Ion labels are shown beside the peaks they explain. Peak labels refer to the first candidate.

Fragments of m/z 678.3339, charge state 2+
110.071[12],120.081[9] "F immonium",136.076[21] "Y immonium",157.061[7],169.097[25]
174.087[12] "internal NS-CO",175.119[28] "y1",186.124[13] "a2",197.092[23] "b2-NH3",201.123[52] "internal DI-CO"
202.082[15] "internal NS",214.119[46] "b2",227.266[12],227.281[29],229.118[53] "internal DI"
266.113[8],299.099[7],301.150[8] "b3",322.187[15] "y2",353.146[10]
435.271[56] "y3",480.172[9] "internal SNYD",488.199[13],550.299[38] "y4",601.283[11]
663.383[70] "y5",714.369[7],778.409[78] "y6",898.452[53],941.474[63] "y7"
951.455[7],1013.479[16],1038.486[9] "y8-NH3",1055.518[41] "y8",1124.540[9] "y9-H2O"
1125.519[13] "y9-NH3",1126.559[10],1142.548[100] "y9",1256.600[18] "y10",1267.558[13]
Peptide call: VNSNYDIDLFR (prob. 0.99)
Mass error: +1.1 ppm; Bonds covered: 10 of 10; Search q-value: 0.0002

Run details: Enzymatic digestion was performed using trypsin. Fragmentation type: HCD.